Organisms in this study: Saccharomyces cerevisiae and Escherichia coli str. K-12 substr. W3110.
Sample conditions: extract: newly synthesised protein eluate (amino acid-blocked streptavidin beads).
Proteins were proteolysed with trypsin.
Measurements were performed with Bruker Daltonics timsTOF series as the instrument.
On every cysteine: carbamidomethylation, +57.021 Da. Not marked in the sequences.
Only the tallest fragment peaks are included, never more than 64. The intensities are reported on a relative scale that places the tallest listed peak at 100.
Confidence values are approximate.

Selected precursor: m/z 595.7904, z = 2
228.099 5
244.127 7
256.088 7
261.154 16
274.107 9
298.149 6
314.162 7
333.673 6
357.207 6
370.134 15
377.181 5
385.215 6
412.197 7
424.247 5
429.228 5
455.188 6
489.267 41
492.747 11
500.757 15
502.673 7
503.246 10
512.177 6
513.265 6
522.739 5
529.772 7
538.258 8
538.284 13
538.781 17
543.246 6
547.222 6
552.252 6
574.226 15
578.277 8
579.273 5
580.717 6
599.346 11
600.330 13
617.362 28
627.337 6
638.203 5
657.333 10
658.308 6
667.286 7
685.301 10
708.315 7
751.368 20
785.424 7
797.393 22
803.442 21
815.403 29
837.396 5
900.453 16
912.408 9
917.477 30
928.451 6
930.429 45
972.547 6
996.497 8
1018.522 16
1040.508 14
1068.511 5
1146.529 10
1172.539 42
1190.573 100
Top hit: DGTNWKIDNK, 99%
Precursor error: -5.5 ppm
Source protein: D-galactose/methyl-galactoside binding periplasmic protein MglB (mglB, P0AEE5)
Location: 303-312
Precursor neutral mass: 1189.566 Da
Ions assigned: 261.15 -> y2+ +NK, 489.27 -> y4+ +ID, 617.36 -> y5+ +K, 803.44 -> y6+ +W, 917.48 -> y7+ +N, 1018.52 -> y8+ +T, 538.28 -> y9++ +G, 274.11 -> b3+ +DGT, 574.23 -> b5+ +NW, 815.40 -> b7+ +KI, 930.43 -> b8+ +D, 522.74 -> b9++ +N, 244.13 -> y2-NH3+, 599.35 -> y5-H2O+, 600.33 -> y5-NH3+, 785.42 -> y6-H2O+, 900.45 -> y7-NH3+, 500.76 -> y8-H2O++, 529.77 -> y9-NH3++, 256.09 -> b3-H2O+, 370.13 -> b4-H2O+, 685.30 -> b6-NH3+, 797.39 -> b7-H2O+, 912.41 -> b8-H2O+, 1190.57 -> precursor+, 538.78 -> y9++ isotope